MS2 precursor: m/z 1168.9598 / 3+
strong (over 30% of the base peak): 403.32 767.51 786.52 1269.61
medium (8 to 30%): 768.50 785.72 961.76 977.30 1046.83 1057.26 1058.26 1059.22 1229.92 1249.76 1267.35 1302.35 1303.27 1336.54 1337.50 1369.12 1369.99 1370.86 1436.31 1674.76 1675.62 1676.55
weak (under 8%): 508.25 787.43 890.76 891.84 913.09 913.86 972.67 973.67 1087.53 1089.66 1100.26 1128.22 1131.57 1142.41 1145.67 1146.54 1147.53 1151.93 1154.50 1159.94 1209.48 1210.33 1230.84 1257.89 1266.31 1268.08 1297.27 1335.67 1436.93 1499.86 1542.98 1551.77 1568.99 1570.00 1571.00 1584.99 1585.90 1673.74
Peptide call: (tmtpro)-VQALEEANNDLENK(tmtpro)IQDWYD(cam)K(tmtpro)
Chance of being right: 40%
Neutral mass: 3503.858 Da
What each peak is: {"y3": 786.52, "y4": 972.67, "y5": 1087.53, "y15^2": 1266.31, "b15^2": 1145.67, "b17^2": 1267.35, "y3 13C": 787.43, "y4 13C": 973.67}

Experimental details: Derived from Homo sapiens. Digestion was done with trypsin. The peptide ions were fragmented by CID; the mass spectrometer was Orbitrap Fusion. Fragment tolerance: 0.5 m/z.